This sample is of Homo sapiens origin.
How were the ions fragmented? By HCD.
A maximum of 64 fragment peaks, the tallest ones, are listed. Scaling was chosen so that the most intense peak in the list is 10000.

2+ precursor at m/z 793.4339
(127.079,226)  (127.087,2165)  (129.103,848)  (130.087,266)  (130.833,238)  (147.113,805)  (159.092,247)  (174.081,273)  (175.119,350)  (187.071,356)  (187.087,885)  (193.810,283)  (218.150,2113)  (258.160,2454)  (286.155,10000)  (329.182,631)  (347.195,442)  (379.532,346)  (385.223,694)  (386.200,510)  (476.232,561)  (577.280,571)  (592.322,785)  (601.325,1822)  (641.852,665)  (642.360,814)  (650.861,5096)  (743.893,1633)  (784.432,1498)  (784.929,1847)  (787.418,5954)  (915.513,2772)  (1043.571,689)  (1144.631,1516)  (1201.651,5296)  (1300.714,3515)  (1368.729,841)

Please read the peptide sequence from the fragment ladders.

Converting the precursor at m/z 793.4339 (2+) to neutral mass gives 1584.853 Da.

y ions read from the C-terminal end; the starting point is water plus a proton (19.018):
y1 147.113: +128.095 = K
y2 218.150: +71.037 = A
y3 347.195: +129.045 = E
y4 476.232: +129.037 = E
y5 577.280: +101.048 = T
y7 787.418: +210.138 = maybe L/I + P; order not shown
y8 915.513: +128.095 = K
y9 1043.571: +128.058 = Q
y10 1144.631: +101.060 = T
y11 1201.651: +57.020 = G
y12 1300.714: +99.063 = V
Delta mass, final y ion to intact peptide (MH+): 285.15 = maybe E + R, or V + W; order not shown

The b series is read from the N-terminus and starts from a proton (1.007):
b2 286.155: +285.148 = maybe E + R, or V + W; order not shown
b3 385.223: +99.068 = V
b 1368.729: +983.506 = a gap that this step does not resolve
Subtracting water and the last b ion from MH+: 199.12 = maybe A + K; order not shown

The steps fix [285.148]VGTQK[210.138]TEEAK, where a mass stands for residues that they leave open.

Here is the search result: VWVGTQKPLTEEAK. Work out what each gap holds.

285.148: VW, 285.148 by calculation
210.138: PL, 210.137 by calculation
Whole peptide: calculated 1584.851 Da, measured 1584.853.

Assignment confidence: confident
Labelled peaks:
mz,ion
129.103,y1-H2O
130.087,y1-NH3
147.113,y1
159.092,imm W
218.150,y2
258.160,a2
286.155,b2
329.182,y3-H2O
347.195,y3
385.223,b3
386.200,int(VGTQ)
476.232,y4
577.280,y5
592.322,y11-H2O^2+
601.325,y11^2+
641.852,y12-H2O^2+
650.861,y12^2+
743.893,y13^2+
784.432,parent-H2O^2+
784.929,parent-NH3^2+
787.418,y7
915.513,y8
1043.571,y9
1144.631,y10
1201.651,y11
1300.714,y12
1368.729,b12